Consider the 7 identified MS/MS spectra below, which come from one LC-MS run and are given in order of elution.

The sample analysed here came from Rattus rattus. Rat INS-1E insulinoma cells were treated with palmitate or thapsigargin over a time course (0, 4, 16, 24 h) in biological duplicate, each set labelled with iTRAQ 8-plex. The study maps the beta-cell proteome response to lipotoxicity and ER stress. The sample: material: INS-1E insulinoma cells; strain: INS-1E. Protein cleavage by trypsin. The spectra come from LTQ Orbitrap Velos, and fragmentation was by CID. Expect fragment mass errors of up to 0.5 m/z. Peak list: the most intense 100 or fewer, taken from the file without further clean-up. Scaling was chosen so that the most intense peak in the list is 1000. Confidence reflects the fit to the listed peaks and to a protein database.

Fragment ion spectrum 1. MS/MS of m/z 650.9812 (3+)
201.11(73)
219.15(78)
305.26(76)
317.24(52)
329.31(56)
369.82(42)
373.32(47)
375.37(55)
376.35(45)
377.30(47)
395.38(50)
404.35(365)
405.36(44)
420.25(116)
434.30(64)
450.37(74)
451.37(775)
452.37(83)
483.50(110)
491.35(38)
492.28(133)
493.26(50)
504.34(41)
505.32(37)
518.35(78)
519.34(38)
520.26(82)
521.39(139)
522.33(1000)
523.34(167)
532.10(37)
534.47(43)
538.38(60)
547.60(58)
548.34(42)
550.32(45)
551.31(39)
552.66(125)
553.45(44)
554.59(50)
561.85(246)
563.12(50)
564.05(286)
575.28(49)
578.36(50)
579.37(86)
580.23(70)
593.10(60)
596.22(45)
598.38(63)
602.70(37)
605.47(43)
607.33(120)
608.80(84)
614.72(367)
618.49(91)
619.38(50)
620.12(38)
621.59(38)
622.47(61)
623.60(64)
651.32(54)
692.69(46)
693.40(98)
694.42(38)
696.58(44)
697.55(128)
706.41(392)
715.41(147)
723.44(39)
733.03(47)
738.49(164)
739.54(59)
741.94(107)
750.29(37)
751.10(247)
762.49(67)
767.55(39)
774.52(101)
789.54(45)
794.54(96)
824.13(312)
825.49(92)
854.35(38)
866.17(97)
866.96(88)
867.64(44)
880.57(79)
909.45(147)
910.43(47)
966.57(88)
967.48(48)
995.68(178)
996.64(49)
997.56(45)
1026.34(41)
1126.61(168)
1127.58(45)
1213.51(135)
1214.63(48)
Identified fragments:
522.33  y2
451.37  y1
706.41  b10-H2O++
404.35  b1
564.05  b7++
751.10  b11++
1126.61  b7
523.34  y2 isotope
738.49  y4
715.41  b10++
909.45  b5
1213.51  b8
607.33  b8++
741.94  b11-H2O++
774.52  y11++
693.40  b3
794.54  b4
825.49  y5
966.57  b6
579.37  y8++
452.37  y1 isotope
434.30  y1-NH3
739.54  y4 isotope
1214.63  b8 isotope
910.43  b5 isotope
1127.58  b7 isotope
405.36  b1 isotope
504.34  y2-H2O
Leading candidate: [iTRAQ8plex]-VC[Carbamidomethyl]ETDGC[Carbamidomethyl]SSEAK[iTRAQ8plex] (prob. 99%)
Observed mass: 1949.922 Da; Stretches of unproven order: C2-E3, S9-E10

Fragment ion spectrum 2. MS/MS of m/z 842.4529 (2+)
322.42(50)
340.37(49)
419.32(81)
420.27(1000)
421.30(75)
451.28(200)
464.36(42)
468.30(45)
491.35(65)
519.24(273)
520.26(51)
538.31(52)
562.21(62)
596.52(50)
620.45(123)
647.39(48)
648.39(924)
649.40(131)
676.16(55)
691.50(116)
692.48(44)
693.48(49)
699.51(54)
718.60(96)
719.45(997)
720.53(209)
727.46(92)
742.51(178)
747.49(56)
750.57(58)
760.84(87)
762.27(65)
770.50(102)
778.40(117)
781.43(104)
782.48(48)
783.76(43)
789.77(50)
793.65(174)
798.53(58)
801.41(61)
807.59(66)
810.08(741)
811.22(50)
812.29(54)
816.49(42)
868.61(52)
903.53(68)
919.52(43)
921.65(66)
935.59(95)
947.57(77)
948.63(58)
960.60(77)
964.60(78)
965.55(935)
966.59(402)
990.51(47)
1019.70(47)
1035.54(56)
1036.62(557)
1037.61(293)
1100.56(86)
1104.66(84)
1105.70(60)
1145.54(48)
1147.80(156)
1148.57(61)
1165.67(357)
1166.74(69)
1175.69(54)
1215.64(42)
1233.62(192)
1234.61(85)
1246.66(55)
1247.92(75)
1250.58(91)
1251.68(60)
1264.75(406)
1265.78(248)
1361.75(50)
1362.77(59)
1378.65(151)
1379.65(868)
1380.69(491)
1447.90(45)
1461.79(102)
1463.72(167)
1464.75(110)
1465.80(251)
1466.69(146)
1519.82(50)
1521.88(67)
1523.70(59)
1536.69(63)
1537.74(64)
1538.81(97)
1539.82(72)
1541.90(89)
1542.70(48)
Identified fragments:
420.27  b1
719.45  b4
965.55  y6
648.39  b3
1036.62  y7
1264.75  y9
966.59  y6 isotope
1165.67  y8
1037.61  y7 isotope
519.24  b2
1265.78  y9 isotope
720.53  b4 isotope
451.28  y1
1233.62  b9
649.40  b3 isotope
620.45  a3
691.50  a4
781.43  y4
1234.61  b9 isotope
1104.66  b8
947.57  y6-H2O
421.30  b1 isotope
1166.74  y8 isotope
903.53  b6
491.35  a2
1105.70  b8 isotope
948.63  y6-H2O isotope
798.53  b5-H2O
1246.66  y9-H2O
868.61  y5
520.26  b2 isotope
782.48  y4 isotope
990.51  b7
816.49  b5
1215.64  b9-H2O
Leading candidate: [iTRAQ8plex]-DVEAPSSNEK[iTRAQ8plex] (prob. 99%)
Protein match: NPC intracellular cholesterol transporter 1 (Npc1, G3V7K5); Observed mass: 1682.891 Da; Stretches of unproven order: none

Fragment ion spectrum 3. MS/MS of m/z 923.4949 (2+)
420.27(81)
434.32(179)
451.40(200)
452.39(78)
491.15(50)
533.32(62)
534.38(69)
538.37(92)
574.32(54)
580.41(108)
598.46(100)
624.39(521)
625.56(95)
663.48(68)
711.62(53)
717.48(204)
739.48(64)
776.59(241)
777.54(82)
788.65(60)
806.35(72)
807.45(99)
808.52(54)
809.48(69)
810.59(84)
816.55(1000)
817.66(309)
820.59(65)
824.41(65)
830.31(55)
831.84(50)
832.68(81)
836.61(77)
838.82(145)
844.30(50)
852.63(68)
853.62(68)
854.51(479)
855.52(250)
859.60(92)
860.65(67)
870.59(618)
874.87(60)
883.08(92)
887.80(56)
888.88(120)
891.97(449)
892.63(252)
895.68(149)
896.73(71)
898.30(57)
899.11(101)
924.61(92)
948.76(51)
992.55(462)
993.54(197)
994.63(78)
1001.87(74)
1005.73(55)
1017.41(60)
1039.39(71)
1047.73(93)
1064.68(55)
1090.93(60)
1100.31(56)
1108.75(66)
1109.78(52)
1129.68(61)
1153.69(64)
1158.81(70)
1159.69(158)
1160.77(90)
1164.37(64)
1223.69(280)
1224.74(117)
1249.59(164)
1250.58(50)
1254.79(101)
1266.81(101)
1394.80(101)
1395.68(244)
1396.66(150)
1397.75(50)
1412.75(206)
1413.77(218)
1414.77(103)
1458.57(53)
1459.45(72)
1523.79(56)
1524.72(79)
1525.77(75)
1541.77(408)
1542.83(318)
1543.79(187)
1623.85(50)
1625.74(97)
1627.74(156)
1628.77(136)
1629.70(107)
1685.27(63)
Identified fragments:
854.51  b5
992.55  y6
855.52  b5 isotope
1395.68  b10
1413.77  y10 isotope
1412.75  y10
451.40  y1
993.54  y6 isotope
434.32  b1
1249.59  b9-NH3
1396.66  b10 isotope
580.41  y2
1254.79  y8
1394.80  y10-H2O
1266.81  b9
807.45  y4
452.39  y1 isotope
1039.39  b7
1153.69  b8
739.48  b4
574.32  b3-H2O
808.52  y4 isotope
1250.58  b9-NH3 isotope
Leading candidate: [iTRAQ8plex]-EGTFDANNLEK[iTRAQ8plex] (prob. 99%)
Protein match: Large ribosomal subunit protein mL41 (Mrpl41, Q5BJX1); Observed mass: 1844.975 Da; Stretches of unproven order: G2-T3, A6-N7

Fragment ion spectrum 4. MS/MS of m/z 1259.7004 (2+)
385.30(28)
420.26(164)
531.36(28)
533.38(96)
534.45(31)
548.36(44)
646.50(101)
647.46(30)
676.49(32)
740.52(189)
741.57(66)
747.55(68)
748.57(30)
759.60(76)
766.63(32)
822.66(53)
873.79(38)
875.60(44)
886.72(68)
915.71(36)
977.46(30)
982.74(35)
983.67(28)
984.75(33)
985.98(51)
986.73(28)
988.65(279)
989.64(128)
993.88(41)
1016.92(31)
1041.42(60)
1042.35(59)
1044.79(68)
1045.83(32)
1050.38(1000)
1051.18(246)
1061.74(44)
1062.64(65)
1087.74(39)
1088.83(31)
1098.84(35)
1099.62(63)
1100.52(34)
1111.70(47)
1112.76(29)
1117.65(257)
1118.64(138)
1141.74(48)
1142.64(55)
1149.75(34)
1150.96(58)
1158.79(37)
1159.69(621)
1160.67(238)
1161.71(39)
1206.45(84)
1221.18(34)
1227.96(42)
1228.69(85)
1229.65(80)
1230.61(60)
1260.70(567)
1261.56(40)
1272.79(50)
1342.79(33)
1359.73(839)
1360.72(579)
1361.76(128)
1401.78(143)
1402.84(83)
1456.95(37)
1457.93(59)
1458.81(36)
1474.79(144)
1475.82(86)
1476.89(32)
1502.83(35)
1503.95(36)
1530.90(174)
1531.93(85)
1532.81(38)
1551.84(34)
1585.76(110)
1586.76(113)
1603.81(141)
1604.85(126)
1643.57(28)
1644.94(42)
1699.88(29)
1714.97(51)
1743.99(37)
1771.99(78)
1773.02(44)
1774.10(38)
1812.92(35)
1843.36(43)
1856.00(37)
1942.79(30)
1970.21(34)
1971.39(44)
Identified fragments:
1050.38  y17++
1359.73  y11
1159.69  b7
1360.72  y11 isotope
988.65  y8
1117.65  y9
1160.67  b7 isotope
1530.90  b10
420.26  b1
1474.79  y12
1401.78  b9
1603.81  y13
1118.64  y9 isotope
989.64  y8 isotope
1604.85  y13 isotope
1585.76  y13-H2O
646.50  b3
533.38  b2
1475.82  y12 isotope
1228.69  y10-H2O
1531.93  b10 isotope
1402.84  b9 isotope
1771.99  b12
759.60  b4
747.55  y6
1044.79  b6
1099.62  y9-H2O
1142.64  b7-NH3
1272.79  b8
1141.74  b7-H2O
548.36  y4
1773.02  b12 isotope
875.60  y7
1856.00  y15-NH3
1743.99  a12
915.71  b5
1502.83  a10
1342.79  y11-NH3
676.49  y5
1045.83  b6 isotope
534.45  b2 isotope
647.46  b3 isotope
748.57  y6 isotope
385.30  y3
531.36  y4-NH3
Leading candidate: [iTRAQ8plex]-DIILREDLEELQAQYPIR (prob. 90%)
Protein match: NADH-cytochrome b5 reductase 1 (Cyb5r1, Q5EB81); Observed mass: 2517.386 Da; Stretches of unproven order: P16-R18

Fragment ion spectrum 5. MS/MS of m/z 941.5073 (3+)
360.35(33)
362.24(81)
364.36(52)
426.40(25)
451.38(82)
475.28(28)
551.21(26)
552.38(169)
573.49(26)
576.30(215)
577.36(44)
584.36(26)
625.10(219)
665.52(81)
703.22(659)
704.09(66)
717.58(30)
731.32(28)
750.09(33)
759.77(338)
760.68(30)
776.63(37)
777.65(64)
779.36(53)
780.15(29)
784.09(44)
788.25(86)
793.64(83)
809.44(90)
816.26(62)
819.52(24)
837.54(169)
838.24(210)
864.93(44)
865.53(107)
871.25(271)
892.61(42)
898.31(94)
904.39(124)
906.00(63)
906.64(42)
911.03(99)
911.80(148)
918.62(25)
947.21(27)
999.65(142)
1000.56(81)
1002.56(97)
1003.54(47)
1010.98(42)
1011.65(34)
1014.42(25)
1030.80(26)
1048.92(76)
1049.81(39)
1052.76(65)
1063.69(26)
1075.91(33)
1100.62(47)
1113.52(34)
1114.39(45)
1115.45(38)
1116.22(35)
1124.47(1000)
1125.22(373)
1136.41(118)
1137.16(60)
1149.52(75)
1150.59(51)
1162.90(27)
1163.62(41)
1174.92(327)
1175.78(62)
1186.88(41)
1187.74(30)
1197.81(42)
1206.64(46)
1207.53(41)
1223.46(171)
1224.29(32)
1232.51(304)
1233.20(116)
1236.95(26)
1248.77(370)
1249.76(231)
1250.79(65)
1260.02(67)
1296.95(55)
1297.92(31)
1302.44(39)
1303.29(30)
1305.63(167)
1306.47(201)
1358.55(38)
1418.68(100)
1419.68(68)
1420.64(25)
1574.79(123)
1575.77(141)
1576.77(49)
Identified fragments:
1124.47  y17++
703.22  y9++
1248.77  y8
759.77  y10++
1174.92  y18++
1232.51  y19++
1249.76  y8 isotope
625.10  y8++
576.30  b5
552.38  y2
837.54  y12++
1305.63  b12
1575.77  b14 isotope
1574.79  b14
1136.41  b20++
1418.68  b13
911.03  y13++
1002.56  b9
809.44  y11++
788.25  b14++
793.64  y4
451.38  y1
665.52  y3
1149.52  b10
1419.68  b13 isotope
1052.76  y6
1150.59  b10 isotope
1003.54  b9 isotope
1206.64  b11
577.36  b5 isotope
892.61  y5
1207.53  b11 isotope
360.35  b3
475.28  b4
Leading candidate: [Acetyl]-AVFDTPEEAFGVLRPVC[Carbamidomethyl]VQLTK[iTRAQ8plex] (prob. 99%)
Protein match: TELO2-interacting protein 1 homolog (Tti1, A6JWU6); Observed mass: 2821.500 Da; Stretches of unproven order: A1-F3, P6-A9, P15-V16

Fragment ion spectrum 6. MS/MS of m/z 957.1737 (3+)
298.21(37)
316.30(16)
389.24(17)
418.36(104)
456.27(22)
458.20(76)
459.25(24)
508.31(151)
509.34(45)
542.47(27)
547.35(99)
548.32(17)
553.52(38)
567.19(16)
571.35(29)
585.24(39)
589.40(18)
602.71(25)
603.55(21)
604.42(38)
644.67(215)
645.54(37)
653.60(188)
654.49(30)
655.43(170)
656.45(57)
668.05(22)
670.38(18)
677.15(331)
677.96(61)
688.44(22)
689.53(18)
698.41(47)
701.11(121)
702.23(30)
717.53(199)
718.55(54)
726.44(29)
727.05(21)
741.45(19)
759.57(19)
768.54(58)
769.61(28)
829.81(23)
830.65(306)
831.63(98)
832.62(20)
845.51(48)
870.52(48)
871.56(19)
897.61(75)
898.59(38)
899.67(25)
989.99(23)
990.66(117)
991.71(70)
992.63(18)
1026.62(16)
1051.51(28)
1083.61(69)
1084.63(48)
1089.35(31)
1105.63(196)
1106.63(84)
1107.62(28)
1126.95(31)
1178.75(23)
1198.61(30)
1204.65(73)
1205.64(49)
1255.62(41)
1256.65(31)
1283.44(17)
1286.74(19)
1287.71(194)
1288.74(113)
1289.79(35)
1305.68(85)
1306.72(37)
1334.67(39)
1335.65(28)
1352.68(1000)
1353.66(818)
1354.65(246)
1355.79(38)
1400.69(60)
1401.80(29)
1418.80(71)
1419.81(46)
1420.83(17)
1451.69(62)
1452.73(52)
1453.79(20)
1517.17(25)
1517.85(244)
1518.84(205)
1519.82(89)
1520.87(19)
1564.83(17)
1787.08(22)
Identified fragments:
1352.68  y12
1353.66  y12 isotope
677.15  y12++
830.65  b5
1517.85  b11
1518.84  b11 isotope
717.53  b4
1105.63  b7
1287.71  b9-H2O
653.60  b9++
655.43  y5
508.31  y4
990.66  b6
1288.74  b9-H2O isotope
418.36  b1
547.35  b2
831.63  b5 isotope
1305.68  b9
1106.63  b7 isotope
897.61  y7
1204.65  b8
1418.80  b10
991.71  b6 isotope
1083.61  y9
1451.69  y13
768.54  y6
656.45  y5 isotope
718.55  b4 isotope
1452.73  y13 isotope
1205.64  b8 isotope
1084.63  y9 isotope
1419.81  b10 isotope
509.34  y4 isotope
1255.62  y11
1334.67  y12-H2O
604.42  b3
898.59  y7 isotope
1306.72  b9 isotope
1256.65  y11 isotope
1198.61  y10
726.44  y13++
769.61  y6 isotope
542.47  y9++
1787.08  b14
548.32  b2 isotope
1564.83  y14
1026.62  y8
Leading candidate: [iTRAQ8plex]-IEGLLC[Carbamidomethyl]DVTLVPGDGEEIFPVHR (prob. 99%)
Protein match: Kelch-like 9 (Drosophila) (Klhl9, B5DEL5); Observed mass: 2868.499 Da; Stretches of unproven order: P20-R23

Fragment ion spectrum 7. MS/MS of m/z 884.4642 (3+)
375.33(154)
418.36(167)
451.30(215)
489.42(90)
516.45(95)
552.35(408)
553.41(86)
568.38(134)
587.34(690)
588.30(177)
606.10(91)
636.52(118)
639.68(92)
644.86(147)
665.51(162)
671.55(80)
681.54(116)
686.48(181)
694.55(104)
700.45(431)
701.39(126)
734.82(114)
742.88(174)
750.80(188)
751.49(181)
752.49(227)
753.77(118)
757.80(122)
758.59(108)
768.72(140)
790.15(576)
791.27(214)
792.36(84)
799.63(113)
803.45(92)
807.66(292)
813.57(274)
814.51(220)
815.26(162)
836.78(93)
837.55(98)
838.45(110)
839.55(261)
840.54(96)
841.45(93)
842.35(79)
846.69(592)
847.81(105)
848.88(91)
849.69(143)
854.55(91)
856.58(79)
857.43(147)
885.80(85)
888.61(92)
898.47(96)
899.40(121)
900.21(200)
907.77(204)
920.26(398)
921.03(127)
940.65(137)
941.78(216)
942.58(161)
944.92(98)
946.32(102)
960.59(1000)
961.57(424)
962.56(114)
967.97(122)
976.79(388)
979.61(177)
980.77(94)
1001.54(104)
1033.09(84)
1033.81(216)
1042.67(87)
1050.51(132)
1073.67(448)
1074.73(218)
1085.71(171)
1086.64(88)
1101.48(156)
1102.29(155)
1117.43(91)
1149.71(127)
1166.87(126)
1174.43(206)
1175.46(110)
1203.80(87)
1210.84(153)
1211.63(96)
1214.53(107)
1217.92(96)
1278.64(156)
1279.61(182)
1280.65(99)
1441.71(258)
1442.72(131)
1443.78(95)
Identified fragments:
960.59  y8
587.34  y5
846.69  b12++
790.15  b11++
1073.67  y9
700.45  y6
961.57  y8 isotope
920.26  b13++
976.79  b14++
813.57  y7
1441.71  b10
1074.73  y9 isotope
979.61  b6
588.30  y5 isotope
418.36  b1
1278.64  b9
375.33  y3
1050.51  b7
1442.72  b10 isotope
1149.71  b8
701.39  y6 isotope
636.52  b3
980.77  b6 isotope
606.10  y10++
489.42  b2
1203.80  b18++
1033.09  b15++
Leading candidate: [iTRAQ8plex]-LAM[Oxidation]VEDAVEYHLFLIPDEAR (prob. 90%)
Protein match: Ecdysoneless cell cycle regulator (Ecd, D3ZA55); Observed mass: 2650.371 Da; Stretches of unproven order: V4-D6, P16-D17, A19-R20